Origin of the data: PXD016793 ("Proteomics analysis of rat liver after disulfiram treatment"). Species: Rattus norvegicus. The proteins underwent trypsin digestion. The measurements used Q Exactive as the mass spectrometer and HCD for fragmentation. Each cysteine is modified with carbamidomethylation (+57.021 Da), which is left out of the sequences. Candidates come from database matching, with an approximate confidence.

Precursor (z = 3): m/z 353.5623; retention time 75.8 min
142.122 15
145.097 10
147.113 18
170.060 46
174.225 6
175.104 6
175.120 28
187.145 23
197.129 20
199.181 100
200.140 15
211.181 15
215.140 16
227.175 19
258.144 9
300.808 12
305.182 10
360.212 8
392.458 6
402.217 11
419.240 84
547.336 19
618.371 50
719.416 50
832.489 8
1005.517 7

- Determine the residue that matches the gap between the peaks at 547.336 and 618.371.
  The residue mass of alanine (A) is 71.037, which matches the gap of 71.035.

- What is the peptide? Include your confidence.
  IILTAKPFR
ID confidence: secure

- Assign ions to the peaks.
  175.120: y1; 187.145: int. LT-CO; 197.129: int. LT-H2O; 199.181: a2; 200.140: int. AK; 215.140: int. LT; 227.175: b2; 360.212: y6++; 402.217: y3-NH3; 419.240: y3; 547.336: y4; 618.371: y5; 719.416: y6; 832.489: y7

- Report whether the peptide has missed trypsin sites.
  Missed cleavages: none.